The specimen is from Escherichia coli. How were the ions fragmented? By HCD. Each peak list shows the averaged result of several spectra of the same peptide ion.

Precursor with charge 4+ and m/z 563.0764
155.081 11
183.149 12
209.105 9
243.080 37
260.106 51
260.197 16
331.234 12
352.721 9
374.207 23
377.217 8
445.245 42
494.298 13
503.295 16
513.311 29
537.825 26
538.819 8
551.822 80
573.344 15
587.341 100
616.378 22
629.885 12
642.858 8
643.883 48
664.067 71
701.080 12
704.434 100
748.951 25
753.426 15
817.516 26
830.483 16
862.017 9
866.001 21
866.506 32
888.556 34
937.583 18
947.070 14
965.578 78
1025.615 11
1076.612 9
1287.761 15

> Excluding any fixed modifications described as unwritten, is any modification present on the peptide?
No, none.

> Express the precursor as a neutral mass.
Taking the proton mass 1.00728 off the m/z and then multiplying by 4 gives 2248.276 Da.

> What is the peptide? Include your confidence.
MQPGITLRDLVHAIPLYAIK
Assignment confidence: 0.99

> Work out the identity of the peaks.
y2 at 260.197, y3 at 331.234, y4 at 494.298, y6 at 704.434, y6++ at 352.721, y7 at 817.516, y8 at 888.556, y9 at 1025.615, y9++ at 513.311, y15++ at 862.017, y17++ at 947.070, y18+++ at 664.067, b2 at 260.106, b2-NH3 at 243.080, PLY internal at 374.207, PLYA internal at 445.245

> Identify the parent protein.
Aconitate hydratase B (acnB, P36683), residues 540 to 559.

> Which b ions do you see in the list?
b2.